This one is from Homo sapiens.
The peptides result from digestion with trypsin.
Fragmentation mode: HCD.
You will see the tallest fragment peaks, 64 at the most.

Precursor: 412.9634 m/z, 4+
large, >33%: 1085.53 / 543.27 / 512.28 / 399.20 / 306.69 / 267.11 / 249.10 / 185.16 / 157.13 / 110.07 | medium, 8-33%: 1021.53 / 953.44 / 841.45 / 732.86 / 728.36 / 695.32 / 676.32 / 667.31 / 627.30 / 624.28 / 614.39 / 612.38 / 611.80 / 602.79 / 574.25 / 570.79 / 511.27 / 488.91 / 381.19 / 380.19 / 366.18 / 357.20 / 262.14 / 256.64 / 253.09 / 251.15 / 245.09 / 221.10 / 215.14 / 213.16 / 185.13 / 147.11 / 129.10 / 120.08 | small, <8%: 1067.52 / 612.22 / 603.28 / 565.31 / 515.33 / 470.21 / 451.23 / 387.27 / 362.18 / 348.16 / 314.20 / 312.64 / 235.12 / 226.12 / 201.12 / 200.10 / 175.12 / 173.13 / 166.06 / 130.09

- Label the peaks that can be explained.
  Imm-H = 110.07; y1-H2O+ = 129.10; y1-NH3+ = 130.09; y1+ = 147.11; a2+ = 157.13; b2+ = 185.13; y3++ = 200.10; int(LT) = 215.14; int(HP) = 235.12; int(PM(ox)) = 245.09; int(EH-H2O) = 249.10; int(IH) = 251.15; int(HD) = 253.09; y4++ = 256.64; y2+ = 262.14; int(EH) = 267.11; int(LEH-H2O) = 362.18; int(DIH) = 366.18; int(LEH) = 380.19; y3-H2O+ = 381.19; y3+ = 399.20; int(ALEH) = 451.23; y12+++ = 488.91; y9-CH4SO++ = 511.27; y4+ = 512.28; y9++ = 543.27; int(PM(ox)LTD) = 574.25; y10-H2O++ = 602.79; y10-NH3++ = 603.28; y10++ = 611.80; y5+ = 627.30; y11-H2O++ = 667.31; y11++ = 676.32; y6+ = 728.36; y12++ = 732.86; y9-CH4SO+ = 1021.53; y9-H2O+ = 1067.52; y9+ = 1085.53

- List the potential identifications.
  IALEHPM(ox)LTDIHDK (99%)

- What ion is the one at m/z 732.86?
  That's y12++ at m/z 732.86, in other words the last 12 residues (LEHPMLTDIHDK), charge 2+.

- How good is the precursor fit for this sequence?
  By calculation the m/z is 412.9645, which means an error of -2.8 ppm.

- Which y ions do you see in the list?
  y1, y2, y3, y4, y5, y6, y9, y10, y11 and y12.